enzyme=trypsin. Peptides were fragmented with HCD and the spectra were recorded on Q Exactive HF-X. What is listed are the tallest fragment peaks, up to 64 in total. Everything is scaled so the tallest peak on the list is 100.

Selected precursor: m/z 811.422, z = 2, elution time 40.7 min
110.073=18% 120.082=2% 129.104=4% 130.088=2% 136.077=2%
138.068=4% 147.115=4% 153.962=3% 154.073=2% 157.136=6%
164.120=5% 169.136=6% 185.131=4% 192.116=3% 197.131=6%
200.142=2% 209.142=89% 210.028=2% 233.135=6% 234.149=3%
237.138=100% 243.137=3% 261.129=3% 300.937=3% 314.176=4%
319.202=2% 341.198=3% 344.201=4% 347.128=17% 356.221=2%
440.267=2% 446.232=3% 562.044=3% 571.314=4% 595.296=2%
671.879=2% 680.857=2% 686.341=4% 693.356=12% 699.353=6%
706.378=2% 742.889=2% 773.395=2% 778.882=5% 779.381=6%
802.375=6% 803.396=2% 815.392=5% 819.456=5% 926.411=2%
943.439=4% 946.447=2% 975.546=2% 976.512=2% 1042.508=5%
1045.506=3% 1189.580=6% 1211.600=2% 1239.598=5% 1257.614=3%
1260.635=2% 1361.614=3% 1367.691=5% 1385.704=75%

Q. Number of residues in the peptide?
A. 14 amino acid residues.

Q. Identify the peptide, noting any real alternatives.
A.
1) HVPVFVQEDMVGHK 0.99

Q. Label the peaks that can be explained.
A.
147.115  y1
341.198  y3
440.267  y4
571.314  y5
686.341  y6
943.439  y8
1042.508  y9
1189.580  y10
595.296  y10++
1385.704  y12
693.356  y12++
742.889  y13++
237.138  b2
129.104  y1-H2O
130.088  y1-NH3
926.411  y8-NH3
1367.691  y12-H2O
209.142  a2
169.136  internal VP-CO
197.131  internal VP
344.201  internal PVF
110.073  immonium H
120.082  immonium F

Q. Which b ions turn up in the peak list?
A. b2.